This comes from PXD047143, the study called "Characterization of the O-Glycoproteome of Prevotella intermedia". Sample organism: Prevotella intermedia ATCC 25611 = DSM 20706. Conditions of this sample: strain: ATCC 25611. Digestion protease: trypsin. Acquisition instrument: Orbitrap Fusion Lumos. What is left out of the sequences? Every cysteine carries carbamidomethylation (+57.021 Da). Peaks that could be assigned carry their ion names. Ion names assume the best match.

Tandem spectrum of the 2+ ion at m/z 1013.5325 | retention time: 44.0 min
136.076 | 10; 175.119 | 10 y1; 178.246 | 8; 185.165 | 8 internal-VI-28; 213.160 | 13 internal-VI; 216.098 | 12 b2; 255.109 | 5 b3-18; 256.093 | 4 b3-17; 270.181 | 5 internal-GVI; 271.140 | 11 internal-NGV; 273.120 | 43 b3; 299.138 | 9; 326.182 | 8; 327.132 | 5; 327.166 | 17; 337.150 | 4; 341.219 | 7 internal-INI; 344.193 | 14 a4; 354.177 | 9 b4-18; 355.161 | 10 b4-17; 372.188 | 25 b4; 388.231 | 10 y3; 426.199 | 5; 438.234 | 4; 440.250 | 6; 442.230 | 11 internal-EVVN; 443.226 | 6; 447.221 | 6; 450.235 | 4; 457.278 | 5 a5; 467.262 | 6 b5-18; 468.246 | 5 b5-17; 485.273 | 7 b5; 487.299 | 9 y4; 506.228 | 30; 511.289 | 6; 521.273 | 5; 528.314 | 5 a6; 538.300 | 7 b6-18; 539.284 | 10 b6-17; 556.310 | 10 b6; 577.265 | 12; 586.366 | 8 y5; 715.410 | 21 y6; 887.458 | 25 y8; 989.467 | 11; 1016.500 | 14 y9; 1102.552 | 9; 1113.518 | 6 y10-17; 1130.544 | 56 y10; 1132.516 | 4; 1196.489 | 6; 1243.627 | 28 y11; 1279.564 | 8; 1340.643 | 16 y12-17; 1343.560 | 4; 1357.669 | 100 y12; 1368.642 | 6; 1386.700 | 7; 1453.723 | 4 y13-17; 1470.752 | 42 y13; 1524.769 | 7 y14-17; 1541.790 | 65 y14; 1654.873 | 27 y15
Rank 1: TNGVIAININEGDEVVNVR
Match probability: 99%
Share of listed intensity explained: 77%